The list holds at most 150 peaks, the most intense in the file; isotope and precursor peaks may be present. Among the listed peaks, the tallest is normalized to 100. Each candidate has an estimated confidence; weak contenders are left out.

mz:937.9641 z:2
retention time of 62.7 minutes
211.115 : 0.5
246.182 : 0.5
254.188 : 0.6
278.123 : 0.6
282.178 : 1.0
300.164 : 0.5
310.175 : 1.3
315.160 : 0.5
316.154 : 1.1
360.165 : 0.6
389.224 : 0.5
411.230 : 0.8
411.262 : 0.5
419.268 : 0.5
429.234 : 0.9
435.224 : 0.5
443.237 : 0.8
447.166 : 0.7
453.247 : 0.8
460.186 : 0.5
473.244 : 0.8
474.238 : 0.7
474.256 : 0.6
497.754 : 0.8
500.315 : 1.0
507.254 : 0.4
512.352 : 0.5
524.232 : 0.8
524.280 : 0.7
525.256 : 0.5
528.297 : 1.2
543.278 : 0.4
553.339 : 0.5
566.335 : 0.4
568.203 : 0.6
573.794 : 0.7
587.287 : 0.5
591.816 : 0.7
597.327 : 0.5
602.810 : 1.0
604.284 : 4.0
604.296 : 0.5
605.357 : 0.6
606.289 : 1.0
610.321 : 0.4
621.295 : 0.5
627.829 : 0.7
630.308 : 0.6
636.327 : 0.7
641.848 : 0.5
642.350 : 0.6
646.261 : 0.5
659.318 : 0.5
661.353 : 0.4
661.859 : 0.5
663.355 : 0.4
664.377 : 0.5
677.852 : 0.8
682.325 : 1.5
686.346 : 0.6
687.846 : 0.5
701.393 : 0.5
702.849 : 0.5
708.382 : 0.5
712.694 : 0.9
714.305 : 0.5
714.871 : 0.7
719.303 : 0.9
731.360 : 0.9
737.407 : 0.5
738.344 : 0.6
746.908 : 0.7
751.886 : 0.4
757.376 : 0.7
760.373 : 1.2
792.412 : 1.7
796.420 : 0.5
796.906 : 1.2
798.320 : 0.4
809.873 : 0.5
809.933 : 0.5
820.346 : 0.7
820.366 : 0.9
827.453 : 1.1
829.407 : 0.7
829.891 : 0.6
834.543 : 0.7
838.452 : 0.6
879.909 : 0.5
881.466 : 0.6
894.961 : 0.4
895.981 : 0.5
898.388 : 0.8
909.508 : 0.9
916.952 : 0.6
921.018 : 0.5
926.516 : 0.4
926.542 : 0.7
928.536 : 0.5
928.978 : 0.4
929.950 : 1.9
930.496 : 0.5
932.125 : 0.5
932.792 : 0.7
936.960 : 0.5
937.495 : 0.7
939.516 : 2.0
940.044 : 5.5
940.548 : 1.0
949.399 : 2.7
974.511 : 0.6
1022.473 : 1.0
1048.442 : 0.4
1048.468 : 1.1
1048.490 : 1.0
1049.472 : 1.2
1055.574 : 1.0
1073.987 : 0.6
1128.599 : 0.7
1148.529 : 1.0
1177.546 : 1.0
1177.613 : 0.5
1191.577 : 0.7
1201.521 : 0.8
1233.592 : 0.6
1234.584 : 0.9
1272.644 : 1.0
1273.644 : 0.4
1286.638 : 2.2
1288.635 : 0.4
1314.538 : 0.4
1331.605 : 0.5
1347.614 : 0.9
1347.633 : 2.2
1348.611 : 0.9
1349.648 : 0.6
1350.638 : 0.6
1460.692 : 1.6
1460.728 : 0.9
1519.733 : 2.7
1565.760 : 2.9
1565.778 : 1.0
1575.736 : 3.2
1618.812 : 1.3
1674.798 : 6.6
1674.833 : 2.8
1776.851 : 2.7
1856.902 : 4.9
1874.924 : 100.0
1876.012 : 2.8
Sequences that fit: {"VTVDINGKVETDMYYK": "confident, 99%"}
Modifications: none | Chemical formula: C83H131N19O28S | Bond coverage: 12 of 15 | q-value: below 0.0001 | From protein: DUF4403 family protein (D1632_02545, A0A3M7LI18) | Taxon: Chryseobacterium nematophagum | Observed mass: 1873.914 Da | Order not fixed by the main ion series: V1-T2, G7-K8, Y15-K16
What each peak is: 1874.924 [p] | 1674.798 [y14] | 604.284 [y4] | 1575.736 [y13] | 1565.760 [b14] | 949.399 [y7] | 1347.633 [y11] | 1460.692 [y12] | 310.175 [y2] | 528.297 [b5] | 1049.472 [y8 iso1] | 1048.468 [y8] | 827.453 [b8] | 1055.574 [b10] | 282.178 [b3-H2O] | 909.508 [b9-NH3] | 719.303 [y5] | 473.244 [y3] | 636.327 [b12 2+] | 829.407 [y14-NH3 2+] | 926.542 [b9] | 820.346 [y6] | 642.350 [b6] | 1233.592 [y10] | 879.909 [y15-NH3 2+]

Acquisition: The sample originates from Chryseobacterium nematophagum. The sample: material: culture supernatant (secreted proteins); genotype: wild type; time: overnight culture; extract: TCA precipitation. Peptides were produced with trypsin as the protease. Spectrometer: timsTOF HT.